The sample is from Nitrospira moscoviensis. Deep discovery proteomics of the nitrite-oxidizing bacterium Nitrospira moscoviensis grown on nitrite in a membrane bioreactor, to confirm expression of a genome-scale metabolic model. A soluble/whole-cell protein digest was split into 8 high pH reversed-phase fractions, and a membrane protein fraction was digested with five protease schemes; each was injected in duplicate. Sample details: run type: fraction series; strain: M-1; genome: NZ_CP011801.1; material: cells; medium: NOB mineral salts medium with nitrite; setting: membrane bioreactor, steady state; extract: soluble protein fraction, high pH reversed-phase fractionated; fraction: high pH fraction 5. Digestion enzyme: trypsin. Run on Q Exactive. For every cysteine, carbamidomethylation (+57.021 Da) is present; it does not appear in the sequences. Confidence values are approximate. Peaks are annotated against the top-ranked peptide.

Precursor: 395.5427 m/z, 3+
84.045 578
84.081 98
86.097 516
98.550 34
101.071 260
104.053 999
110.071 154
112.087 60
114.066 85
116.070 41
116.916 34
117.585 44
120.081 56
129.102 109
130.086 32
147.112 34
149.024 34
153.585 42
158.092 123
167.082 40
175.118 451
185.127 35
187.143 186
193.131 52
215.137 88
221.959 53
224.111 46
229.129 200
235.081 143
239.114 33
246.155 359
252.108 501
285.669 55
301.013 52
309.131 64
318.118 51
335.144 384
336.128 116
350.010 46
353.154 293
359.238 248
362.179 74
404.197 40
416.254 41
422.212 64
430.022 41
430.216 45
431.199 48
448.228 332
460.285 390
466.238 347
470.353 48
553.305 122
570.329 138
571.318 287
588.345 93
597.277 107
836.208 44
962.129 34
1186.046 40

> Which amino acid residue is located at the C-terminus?
R, arginine.

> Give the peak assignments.
y1 (175.118), y2 (246.155), y3 (359.238), y4 (460.285), y5 (588.345), b2 (252.108), b3 (353.154), b4 (466.238), b5 (597.277), y1-NH3 (158.092), y2-NH3 (229.129), y5-H2O (570.329), y5-NH3 (571.318), y5-H2O^2 (285.669), b2-NH3 (235.081), b3-H2O (335.144), b3-NH3 (336.128), b4-H2O (448.228), a2 (224.111), IA internal (185.127), TL-CO internal (187.143), TL internal (215.137), HT internal (239.114), imm(Q-NH3) (84.045), imm(L/I) (86.097), imm(Q) (101.071), imm(M) (104.053), imm(H) (110.071), imm(R-NH3) (112.087)

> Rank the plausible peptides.
NHTLMQTIAR (confidence 99%)

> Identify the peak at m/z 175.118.
For m/z 175.118, the assignment is y1: the last residue (R), charge 1+.

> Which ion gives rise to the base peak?
m/z 104.053 is assigned as imm(M), that is, the immonium ion of methionine.

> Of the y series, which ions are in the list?
y1, y2, y3, y4 and y5.

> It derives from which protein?
Type I restriction enzyme endonuclease subunit (NITMOv2_1464, A0A0K2GA96), residues 672 to 681.